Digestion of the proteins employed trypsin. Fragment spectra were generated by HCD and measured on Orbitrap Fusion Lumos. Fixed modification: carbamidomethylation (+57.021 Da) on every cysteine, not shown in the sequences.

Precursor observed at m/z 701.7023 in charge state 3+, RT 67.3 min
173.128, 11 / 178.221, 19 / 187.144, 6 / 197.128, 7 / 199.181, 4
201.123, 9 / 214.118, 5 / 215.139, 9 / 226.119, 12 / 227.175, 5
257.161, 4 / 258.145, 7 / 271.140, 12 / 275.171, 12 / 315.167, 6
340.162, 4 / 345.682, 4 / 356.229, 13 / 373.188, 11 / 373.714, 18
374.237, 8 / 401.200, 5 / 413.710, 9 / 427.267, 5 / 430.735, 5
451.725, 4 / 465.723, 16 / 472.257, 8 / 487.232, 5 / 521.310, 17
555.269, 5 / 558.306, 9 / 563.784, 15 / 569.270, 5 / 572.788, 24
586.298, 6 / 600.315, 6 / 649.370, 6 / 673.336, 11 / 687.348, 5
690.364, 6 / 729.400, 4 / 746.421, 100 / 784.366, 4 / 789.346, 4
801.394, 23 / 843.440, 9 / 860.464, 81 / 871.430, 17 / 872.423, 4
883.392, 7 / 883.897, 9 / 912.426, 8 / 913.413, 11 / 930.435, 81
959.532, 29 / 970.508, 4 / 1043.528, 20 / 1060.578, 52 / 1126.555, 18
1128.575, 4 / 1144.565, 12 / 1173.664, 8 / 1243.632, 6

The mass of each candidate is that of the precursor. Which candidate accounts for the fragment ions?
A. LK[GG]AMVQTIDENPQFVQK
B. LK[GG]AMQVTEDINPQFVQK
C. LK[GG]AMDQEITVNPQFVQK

Final answer: C, LK[GG]AMDQEITVNPQFVQK.

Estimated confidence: near certain, 99%
Fragment assignments:
y2 275.171
y3 374.237
y4 521.310
y5 649.370
y6 746.421
y6 2+ 373.714
y7 860.464
y7 2+ 430.735
y8 959.532
y9 1060.578
y10 1173.664
b2 356.229
b3 427.267
b4 558.306
b5 673.336
b6 801.394
b6 2+ 401.200
b7 930.435
b7 2+ 465.723
b8 1043.528
b9 1144.565
b9 2+ 572.788
b10 1243.632
y2-H2O 257.161
y2-NH3 258.145
y6-NH3 729.400
y7-NH3 843.440
b6-NH3 784.366
b7-H2O 912.426
b7-NH3 913.413
b9-H2O 1126.555
b9-H2O 2+ 563.784
TV-CO internal 173.128
IT-CO internal 187.144
IT-H2O internal 197.128
TV internal 201.123
VN internal 214.118
IT internal 215.139
PQ internal 226.119
TVN internal 315.167
NPQ internal 340.162
PQF internal 373.188
PQFV internal 472.257
NPQF internal 487.232
PQFVQ internal 600.315